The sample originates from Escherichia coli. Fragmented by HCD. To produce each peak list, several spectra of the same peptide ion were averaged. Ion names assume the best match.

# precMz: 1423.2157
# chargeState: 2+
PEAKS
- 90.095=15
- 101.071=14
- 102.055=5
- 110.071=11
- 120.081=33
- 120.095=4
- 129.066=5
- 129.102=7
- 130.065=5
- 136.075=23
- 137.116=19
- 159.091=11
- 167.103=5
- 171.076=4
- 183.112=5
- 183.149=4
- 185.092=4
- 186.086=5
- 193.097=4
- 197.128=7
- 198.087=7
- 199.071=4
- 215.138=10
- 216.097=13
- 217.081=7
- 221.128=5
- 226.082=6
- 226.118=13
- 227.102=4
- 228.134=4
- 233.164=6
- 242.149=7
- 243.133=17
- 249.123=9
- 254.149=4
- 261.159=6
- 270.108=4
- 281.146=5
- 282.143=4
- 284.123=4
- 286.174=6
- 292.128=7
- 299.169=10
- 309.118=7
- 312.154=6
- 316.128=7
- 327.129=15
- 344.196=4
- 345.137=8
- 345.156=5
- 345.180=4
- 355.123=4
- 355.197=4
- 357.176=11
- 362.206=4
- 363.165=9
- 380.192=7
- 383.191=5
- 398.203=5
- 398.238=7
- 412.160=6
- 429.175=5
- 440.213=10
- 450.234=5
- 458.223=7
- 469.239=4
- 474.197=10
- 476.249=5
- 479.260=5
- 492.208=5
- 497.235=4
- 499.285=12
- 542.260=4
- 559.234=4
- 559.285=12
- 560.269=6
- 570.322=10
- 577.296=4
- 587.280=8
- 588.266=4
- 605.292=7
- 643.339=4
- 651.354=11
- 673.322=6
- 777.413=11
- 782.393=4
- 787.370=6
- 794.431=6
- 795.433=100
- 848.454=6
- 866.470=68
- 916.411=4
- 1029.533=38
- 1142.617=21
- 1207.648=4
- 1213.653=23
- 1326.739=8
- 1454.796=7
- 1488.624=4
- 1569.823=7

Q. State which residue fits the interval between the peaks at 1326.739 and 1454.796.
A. The gap equals 128.057 and corresponds to glutamine (Q), which has a residue mass of 128.059.

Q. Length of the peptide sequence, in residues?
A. Residue count: 25.

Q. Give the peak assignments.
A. {"101.071": "Imm-Q", "102.055": "Imm-E", "120.081": "Imm-F", "136.075": "Imm-Y", "198.087": "int(NT-H2O)", "199.071": "int(SE-H2O)", "215.138": "a2", "216.097": "int(NT)", "217.081": "int(SE)", "221.128": "int(TF-CO)", "226.118": "int(PQ)", "228.134": "int(QV)", "233.164": "int(FL-CO)", "242.149": "int(QL)", "243.133": "b2", "249.123": "int(TF)", "261.159": "int(FL)", "282.143": "y2-NH3", "299.169": "y2", "327.129": "int(ENT-H2O)", "344.196": "int(TFL-H2O)", "345.137": "int(ENT)", "345.156": "int(NTF-H2O)", "357.176": "b3", "362.206": "int(TFL)", "363.165": "int(NTF)", "398.203": "int(PQAT)", "398.238": "y3", "440.213": "b4-H2O", "458.223": "b4", "476.249": "int(NTFL)", "492.208": "int(ENTF)", "499.285": "y4", "570.322": "y5", "577.296": "a5", "587.280": "b5-H2O", "588.266": "b5-NH3", "605.292": "b5", "795.433": "y7", "848.454": "y8-H2O", "866.470": "y8", "1029.533": "y9", "1142.617": "y10", "1213.653": "y11", "1326.739": "y12", "1454.796": "y13", "1569.823": "y14"}

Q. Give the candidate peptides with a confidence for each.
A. IENTFLSEDQVDQLALYAPQATVNR[Label:13C(6)15N(4)] (0.99)

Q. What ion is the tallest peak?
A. What appears at m/z 795.433 is y7, namely the last 7 residues (PQATVNR), charge 1+.

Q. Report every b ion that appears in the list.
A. b2, b3, b4 and b5.